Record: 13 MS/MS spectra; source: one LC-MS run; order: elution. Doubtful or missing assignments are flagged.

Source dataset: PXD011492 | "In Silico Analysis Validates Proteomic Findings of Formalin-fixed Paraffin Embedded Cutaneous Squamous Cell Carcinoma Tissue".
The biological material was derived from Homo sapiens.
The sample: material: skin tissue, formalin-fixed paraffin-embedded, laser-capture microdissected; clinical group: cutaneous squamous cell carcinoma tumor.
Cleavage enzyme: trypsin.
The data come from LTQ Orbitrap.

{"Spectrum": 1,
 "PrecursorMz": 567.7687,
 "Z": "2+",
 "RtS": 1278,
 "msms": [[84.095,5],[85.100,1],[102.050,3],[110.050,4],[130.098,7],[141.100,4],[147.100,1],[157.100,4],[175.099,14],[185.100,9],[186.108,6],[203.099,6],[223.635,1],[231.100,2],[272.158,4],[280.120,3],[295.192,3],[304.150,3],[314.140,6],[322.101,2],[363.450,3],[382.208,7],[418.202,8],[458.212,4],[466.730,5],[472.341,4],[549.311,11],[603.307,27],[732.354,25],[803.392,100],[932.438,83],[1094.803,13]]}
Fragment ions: 418.202 -> y3 +NER, 603.307 -> y4 +K[Carbamidomethyl], 732.354 -> y5 +E, 803.392 -> y6 +A, 932.438 -> y7 +E, 466.730 -> y7^2, 203.099 -> b2 +TT, 458.212 -> y7-17^2, 314.140 -> b3-18, 304.150 -> a3
Peptide call: TTEAEK[Carbamidomethyl]NER
Confidence: tentative
Other candidates: none
Observed mass: 1133.523 Da

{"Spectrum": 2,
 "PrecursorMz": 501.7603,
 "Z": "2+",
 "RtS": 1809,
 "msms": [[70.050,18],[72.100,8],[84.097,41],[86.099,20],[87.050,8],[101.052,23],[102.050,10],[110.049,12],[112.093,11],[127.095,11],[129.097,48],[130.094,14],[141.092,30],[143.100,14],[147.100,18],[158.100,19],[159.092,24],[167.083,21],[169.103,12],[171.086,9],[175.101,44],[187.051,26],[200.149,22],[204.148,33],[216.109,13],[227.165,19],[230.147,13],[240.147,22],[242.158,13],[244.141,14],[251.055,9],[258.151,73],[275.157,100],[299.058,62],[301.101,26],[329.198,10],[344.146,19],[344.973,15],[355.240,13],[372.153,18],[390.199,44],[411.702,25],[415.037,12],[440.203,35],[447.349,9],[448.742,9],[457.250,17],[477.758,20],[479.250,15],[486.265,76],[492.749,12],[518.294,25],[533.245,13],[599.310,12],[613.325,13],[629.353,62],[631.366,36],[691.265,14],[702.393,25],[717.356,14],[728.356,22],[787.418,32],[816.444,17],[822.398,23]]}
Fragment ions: nothing assigned
Peptide call: unidentified
Observed mass: 1001.506 Da

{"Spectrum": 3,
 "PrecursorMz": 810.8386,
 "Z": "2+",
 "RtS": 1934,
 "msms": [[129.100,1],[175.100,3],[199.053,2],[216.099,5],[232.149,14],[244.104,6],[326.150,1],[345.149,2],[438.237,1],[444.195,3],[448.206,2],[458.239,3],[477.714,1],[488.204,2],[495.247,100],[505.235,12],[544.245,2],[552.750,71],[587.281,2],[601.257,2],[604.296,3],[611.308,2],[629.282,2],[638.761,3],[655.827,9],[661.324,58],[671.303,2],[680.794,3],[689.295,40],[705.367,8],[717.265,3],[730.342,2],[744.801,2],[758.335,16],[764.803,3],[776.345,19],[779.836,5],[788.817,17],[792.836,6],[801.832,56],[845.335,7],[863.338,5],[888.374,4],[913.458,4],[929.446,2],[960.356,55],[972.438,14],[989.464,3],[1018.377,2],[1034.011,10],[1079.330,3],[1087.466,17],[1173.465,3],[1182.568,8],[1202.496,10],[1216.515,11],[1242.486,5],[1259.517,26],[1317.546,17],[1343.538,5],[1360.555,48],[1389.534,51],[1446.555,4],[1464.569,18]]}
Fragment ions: 448.206 -> y4, 505.235 -> y5 +G, 604.296 -> y6 +V, 661.324 -> y7 +G, 776.345 -> y8 +D, 989.464 -> y10 +GR, 552.750 -> y11^2 +D, 689.295 -> y14^2 +TGD, 845.335 -> b8, 960.356 -> b9 +D, 1173.465 -> b12 +GVG, 1389.534 -> b14 +SE, 1446.555 -> b15 +G, 488.204 -> y5-17, 587.281 -> y6-17, 758.335 -> y8-18, 972.438 -> y10-17, 1087.466 -> y11-17, 1202.496 -> y12-17, 601.257 -> y12-18^2, 1259.517 -> y13-17, 1360.555 -> y14-17, 744.801 -> y15-18^2, 1242.486 -> b13-18, 216.099 -> a2, 801.832 -> precursor-18^2
Peptide call: [Carbamidomethyl]-GETGDDGRDGVGSEGR
Confidence: leaning
Other candidates: GE[Carbamidomethyl]TGDDGRDGVGSEGR (doubtful)
Observed mass: 1619.663 Da

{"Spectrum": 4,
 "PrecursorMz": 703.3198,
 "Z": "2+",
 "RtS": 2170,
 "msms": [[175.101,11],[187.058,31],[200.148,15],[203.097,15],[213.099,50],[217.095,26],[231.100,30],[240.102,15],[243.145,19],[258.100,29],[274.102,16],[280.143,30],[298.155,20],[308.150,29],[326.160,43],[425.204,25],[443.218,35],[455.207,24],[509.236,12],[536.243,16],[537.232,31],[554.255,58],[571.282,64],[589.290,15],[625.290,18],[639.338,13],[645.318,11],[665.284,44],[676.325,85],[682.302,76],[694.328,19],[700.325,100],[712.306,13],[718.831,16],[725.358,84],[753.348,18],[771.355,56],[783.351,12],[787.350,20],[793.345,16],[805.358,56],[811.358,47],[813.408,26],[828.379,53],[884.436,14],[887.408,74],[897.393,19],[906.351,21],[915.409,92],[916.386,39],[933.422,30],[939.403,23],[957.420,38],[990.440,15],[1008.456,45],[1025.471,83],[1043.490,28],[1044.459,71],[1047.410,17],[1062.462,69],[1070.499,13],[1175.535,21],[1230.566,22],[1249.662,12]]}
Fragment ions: 676.325 -> y6, 805.358 -> y7 +E, 933.422 -> y8 +Q, 1062.462 -> y9 +E, 1175.535 -> y10 +I, 231.100 -> b2 +ET, 1043.490 -> b8, 274.102 -> y3-18, 787.350 -> y7-18, 915.409 -> y8-18, 916.386 -> y8-17, 1044.459 -> y9-18, 455.207 -> b4-18, 712.306 -> b6-18, 1025.471 -> b8-18, 694.328 -> precursor-18^2, 571.282 -> internal-QEK[Carbamidomethyl]Q
Peptide call: ETIEQEK[Carbamidomethyl]QAGES
Confidence: leaning
Other candidates: ETIEQEKQAGE[Carbamidomethyl]S (doubtful)
Observed mass: 1404.625 Da

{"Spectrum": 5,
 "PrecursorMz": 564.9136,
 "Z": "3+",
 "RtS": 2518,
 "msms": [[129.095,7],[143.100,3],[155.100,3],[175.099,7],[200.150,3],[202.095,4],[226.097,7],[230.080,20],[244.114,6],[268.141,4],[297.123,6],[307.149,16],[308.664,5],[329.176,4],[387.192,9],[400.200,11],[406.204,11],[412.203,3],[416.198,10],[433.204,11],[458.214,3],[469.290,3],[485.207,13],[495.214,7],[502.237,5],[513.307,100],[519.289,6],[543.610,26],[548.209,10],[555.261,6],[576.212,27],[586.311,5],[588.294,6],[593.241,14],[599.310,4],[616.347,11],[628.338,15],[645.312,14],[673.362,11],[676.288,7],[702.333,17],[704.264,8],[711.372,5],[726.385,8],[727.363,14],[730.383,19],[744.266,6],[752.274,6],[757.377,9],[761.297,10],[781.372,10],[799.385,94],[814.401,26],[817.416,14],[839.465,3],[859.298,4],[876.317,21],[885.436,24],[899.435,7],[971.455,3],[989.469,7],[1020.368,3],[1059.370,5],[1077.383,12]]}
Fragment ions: 307.149 -> y2 +C[Carbamidomethyl]K, 406.204 -> y3 +V, 519.289 -> y4 +L, 616.347 -> y5 +P, 673.362 -> y6 +G, 730.383 -> y7 +G, 817.416 -> y8 +S, 989.469 -> y10 +GD, 576.212 -> b4, 704.264 -> b5 +Q, 761.297 -> b6 +G, 876.317 -> b7 +D, 1020.368 -> b9 +SG, 1077.383 -> b10 +G, 599.310 -> y5-17, 400.200 -> y8-18^2, 458.214 -> y9-17^2, 971.455 -> y10-18, 744.266 -> b6-17, 859.298 -> b7-17, 1059.370 -> b10-18
Peptide call: [Carbamidomethyl]-RDSC[Carbamidomethyl]QGDSGGPLVC[Carbamidomethyl]K
Confidence: leaning
Other candidates: RD[Carbamidomethyl]SC[Carbamidomethyl]QGDSGGPLVC[Carbamidomethyl]K (doubtful)
Observed mass: 1691.719 Da

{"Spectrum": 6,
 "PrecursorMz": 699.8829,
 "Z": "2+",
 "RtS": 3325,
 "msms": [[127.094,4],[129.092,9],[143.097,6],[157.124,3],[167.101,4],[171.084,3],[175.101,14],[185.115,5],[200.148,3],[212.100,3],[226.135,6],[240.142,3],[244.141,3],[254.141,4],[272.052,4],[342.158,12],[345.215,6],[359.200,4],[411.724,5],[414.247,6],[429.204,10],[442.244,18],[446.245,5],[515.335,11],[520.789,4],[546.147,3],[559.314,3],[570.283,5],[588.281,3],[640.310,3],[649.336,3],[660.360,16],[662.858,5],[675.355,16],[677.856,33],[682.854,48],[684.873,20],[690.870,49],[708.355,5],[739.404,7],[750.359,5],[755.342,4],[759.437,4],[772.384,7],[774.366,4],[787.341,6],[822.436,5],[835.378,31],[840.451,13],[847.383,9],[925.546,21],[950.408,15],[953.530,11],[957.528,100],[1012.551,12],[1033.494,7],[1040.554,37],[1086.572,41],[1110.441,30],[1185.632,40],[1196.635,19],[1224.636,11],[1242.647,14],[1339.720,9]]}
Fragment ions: 359.200 -> y3 +PSR, 559.314 -> y5 +IS, 660.360 -> y6 +T, 759.437 -> y7 +V, 957.528 -> y9 +PT, 1086.572 -> y10 +E, 1185.632 -> y11 +V, 442.244 -> b3 +[Carbamidomethyl]-RVE, 739.404 -> b6 +PTV, 840.451 -> b7 +T, 953.530 -> b8 +I, 1040.554 -> b9 +S, 520.789 -> b9^2, 1224.636 -> b11 +PS, 244.141 -> y2-18, 429.204 -> y4-17, 822.436 -> b7-18, 411.724 -> b7-18^2, 414.247 -> a3, 690.870 -> precursor-18^2
Peptide call: [Carbamidomethyl]-RVEPTVTISPSR
Confidence: leaning
Other candidates: none
Observed mass: 1397.751 Da

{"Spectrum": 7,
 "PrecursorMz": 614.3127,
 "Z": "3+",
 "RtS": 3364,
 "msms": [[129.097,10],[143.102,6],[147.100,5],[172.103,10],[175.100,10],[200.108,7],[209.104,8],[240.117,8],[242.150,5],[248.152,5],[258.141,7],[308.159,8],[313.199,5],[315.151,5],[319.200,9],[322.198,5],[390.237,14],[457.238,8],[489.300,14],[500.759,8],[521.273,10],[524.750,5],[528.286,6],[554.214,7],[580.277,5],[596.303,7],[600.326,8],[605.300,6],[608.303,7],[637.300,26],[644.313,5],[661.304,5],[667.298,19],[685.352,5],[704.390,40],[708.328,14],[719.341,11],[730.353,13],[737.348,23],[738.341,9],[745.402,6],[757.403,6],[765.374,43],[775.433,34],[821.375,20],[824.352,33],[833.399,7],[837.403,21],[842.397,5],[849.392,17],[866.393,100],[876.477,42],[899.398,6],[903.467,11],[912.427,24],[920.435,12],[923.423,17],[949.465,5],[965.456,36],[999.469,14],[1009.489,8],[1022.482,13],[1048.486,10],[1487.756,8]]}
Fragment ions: 319.200 -> y3 +ATK, 390.237 -> y4 +A, 489.300 -> y5 +V, 704.390 -> y7 +SQ, 775.433 -> y8 +A, 876.477 -> y9 +T, 521.273 -> b5, 737.348 -> b7 +SE, 866.393 -> b8 +E, 965.456 -> b9 +V, 600.326 -> y6-17, 757.403 -> y8-18, 719.341 -> b7-18, 1048.486 -> b10-18, 524.750 -> b10-18^2, 608.303 -> precursor-18^3, 242.150 -> internal-VAA
Peptide call: AALAH[Carbamidomethyl]SEEVTASQVAATK
Confidence: doubtful
Other candidates: [Carbamidomethyl]-AALAHSEEVTASQVAATK (doubtful)
Observed mass: 1839.916 Da

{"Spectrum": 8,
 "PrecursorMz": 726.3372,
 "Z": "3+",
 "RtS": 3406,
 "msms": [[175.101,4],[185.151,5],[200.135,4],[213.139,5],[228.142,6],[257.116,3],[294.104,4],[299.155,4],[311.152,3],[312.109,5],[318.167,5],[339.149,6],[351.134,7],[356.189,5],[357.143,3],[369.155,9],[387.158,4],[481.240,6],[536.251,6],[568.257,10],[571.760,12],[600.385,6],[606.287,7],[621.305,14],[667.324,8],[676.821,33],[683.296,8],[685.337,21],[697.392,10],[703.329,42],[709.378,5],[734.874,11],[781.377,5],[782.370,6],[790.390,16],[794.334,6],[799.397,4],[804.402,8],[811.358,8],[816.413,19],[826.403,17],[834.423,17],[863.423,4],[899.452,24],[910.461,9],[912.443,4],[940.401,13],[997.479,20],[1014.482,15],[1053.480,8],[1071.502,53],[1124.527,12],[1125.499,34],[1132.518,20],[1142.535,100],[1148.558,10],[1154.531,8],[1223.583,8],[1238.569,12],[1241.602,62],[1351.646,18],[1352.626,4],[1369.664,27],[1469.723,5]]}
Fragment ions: 1124.527 -> y11, 1053.480 -> b10, 1154.531 -> b11 +T
Peptide call: ASGRFGQDFSTFLEAGVEMAG
Confidence: tentative
Other candidates: none
Observed mass: 2175.990 Da

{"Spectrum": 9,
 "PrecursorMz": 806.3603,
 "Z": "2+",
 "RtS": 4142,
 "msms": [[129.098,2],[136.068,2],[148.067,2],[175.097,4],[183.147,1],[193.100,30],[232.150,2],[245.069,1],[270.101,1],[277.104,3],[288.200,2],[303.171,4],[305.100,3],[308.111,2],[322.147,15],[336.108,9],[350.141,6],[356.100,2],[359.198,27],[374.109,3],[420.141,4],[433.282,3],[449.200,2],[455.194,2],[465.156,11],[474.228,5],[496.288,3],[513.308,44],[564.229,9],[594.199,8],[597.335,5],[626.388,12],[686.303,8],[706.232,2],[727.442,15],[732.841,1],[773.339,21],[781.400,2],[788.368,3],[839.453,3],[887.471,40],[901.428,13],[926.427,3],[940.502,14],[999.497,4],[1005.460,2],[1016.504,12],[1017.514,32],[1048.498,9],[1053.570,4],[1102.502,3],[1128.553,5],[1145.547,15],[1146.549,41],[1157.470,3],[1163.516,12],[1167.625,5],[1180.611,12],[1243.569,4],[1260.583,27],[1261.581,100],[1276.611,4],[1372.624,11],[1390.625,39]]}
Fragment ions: 359.198 -> y3 +PSR, 474.228 -> y4 +D, 686.303 -> y6 +PD, 773.339 -> y7 +S, 901.428 -> y8 +K, 1048.498 -> y9 +F, 1163.516 -> y10 +D, 1276.611 -> y11 +L, 449.200 -> b3 +[Carbamidomethyl]-YDL, 564.229 -> b4 +D, 926.427 -> b7 +FKS, 455.194 -> b7-17^2, 1005.460 -> b8-18, 193.100 -> a1
Peptide call: [Carbamidomethyl]-YDLDFKSPDDPSR
Confidence: leaning
Other candidates: YD[Carbamidomethyl]LDFKSPDDPSR (doubtful)
Observed mass: 1610.706 Da

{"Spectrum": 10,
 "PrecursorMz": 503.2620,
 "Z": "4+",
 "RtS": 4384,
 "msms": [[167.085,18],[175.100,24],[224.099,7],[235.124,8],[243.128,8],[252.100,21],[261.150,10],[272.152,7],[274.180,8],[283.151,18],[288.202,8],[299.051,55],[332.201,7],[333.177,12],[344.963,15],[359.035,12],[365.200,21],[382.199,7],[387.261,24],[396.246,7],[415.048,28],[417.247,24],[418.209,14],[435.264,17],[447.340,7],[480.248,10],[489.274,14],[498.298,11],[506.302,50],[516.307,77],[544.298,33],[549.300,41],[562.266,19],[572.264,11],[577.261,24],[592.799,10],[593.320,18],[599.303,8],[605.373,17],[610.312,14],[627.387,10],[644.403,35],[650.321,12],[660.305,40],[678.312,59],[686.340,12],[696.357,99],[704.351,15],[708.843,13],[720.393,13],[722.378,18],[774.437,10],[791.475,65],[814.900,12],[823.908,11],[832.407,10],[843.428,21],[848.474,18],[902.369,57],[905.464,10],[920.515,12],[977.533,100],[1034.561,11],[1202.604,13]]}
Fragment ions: 516.307 -> y4, 644.403 -> y5 +K, 791.475 -> y6 +F, 396.246 -> y6^2, 920.515 -> y7 +E, 977.533 -> y8 +G, 489.274 -> y8^2, 549.300 -> y14^3, 365.200 -> b3 +[Carbamidomethyl]-LGH, 577.261 -> b5 +PD, 678.312 -> b6 +T, 905.464 -> b8 +LN, 498.298 -> y4-18, 627.387 -> y5-17, 774.437 -> y6-17, 544.298 -> y9-18^2, 1202.604 -> y10-17, 660.305 -> b6-18, 650.321 -> a6
Peptide call: [Carbamidomethyl]-LGHPDTLNQGEFKELVR
Confidence: tentative
Other candidates: LGH[Carbamidomethyl]PDTLNQGEFKELVR (doubtful)
Observed mass: 2009.019 Da

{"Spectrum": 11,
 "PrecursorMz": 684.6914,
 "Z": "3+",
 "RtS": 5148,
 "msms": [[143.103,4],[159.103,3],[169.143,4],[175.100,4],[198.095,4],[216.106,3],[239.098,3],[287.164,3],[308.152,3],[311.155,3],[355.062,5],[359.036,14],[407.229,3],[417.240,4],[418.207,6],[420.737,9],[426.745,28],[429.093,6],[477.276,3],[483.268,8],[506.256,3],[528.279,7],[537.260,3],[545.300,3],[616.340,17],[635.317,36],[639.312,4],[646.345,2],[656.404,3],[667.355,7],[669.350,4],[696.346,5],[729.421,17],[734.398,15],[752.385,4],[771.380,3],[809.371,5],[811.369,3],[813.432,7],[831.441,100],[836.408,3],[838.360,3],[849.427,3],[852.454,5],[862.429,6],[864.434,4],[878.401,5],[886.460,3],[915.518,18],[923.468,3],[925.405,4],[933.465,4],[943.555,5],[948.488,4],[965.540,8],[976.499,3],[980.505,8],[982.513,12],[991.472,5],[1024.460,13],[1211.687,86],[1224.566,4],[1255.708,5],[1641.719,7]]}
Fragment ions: 417.240 -> y4, 545.300 -> y5 +Q, 616.340 -> y6 +A, 729.421 -> y7 +L, 915.518 -> y9 +SV, 1255.708 -> y13, 862.429 -> y17^2, 925.405 -> b9, 1024.460 -> b10 +V, 1224.566 -> b12 +IS, 528.279 -> y5-17
Peptide call: [Carbamidomethyl]-GTLSDEHAGVISVLAQQAAK
Confidence: doubtful
Other candidates: GTLSDEH[Carbamidomethyl]AGVISVLAQQAAK (doubtful)
Observed mass: 2051.052 Da

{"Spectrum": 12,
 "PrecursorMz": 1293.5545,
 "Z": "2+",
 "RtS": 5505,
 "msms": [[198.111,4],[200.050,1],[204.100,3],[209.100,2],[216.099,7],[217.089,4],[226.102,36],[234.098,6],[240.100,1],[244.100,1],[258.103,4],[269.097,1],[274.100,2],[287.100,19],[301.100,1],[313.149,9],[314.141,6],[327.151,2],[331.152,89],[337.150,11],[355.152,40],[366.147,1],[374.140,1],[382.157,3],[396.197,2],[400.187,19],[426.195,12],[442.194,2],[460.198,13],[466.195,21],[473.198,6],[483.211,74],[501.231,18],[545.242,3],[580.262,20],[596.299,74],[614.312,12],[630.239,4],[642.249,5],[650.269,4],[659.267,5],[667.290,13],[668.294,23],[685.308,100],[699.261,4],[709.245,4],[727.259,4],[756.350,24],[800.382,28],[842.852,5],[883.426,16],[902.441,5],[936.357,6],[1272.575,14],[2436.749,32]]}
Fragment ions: 460.198 -> y4, 685.308 -> y6 +PQ, 756.350 -> y7 +A, 287.100 -> b2 +[Carbamidomethyl]-DN, 400.187 -> b3 +L, 501.231 -> b4 +T, 614.312 -> b5 +L, 800.382 -> b6 +W, 1272.575 -> b11, 216.099 -> y2-18, 313.149 -> y3-18, 442.194 -> y4-18, 668.294 -> y6-17, 483.211 -> b4-18, 596.299 -> b5-18, 883.426 -> b7-18, 426.195 -> internal-EAPQ
Peptide call: [Carbamidomethyl]-DNLTLWTADNAGEEGGEAPQEPQS
Confidence: tentative
Other candidates: none
Observed mass: 2585.094 Da

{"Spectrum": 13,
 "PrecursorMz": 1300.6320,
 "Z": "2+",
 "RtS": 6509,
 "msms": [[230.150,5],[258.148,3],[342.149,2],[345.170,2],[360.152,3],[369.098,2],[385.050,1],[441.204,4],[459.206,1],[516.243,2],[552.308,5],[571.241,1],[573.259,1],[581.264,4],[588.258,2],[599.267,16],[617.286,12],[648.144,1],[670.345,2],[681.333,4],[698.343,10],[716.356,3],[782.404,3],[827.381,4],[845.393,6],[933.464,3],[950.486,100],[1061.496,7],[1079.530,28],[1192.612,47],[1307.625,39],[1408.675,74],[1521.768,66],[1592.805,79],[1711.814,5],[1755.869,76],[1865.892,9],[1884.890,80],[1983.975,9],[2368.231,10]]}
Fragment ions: 552.308 -> y4, 782.404 -> y6 +TE, 950.486 -> y8 +PA, 1079.530 -> y9 +E, 1192.612 -> y10 +L, 1307.625 -> y11 +D, 1592.805 -> y14 +ALT, 1755.869 -> y15 +Y, 1884.890 -> y16 +E, 1983.975 -> y17 +V, 258.148 -> b2 +[Carbamidomethyl]-TV, 345.170 -> b3 +S, 516.243 -> b5 +GN, 617.286 -> b6 +T, 716.356 -> b7 +V, 845.393 -> b8 +E, 1408.675 -> b13, 1521.768 -> b14 +L, 933.464 -> y8-17, 599.267 -> b6-18, 698.343 -> b7-18, 827.381 -> b8-18, 1061.496 -> b10-18, 230.150 -> a2, 360.152 -> internal-SGNT, 459.206 -> internal-TDLE
Peptide call: [Carbamidomethyl]-TVSGNTVEYALTDLEPATEYTLR
Confidence: tentative
Other candidates: none
Observed mass: 2599.249 Da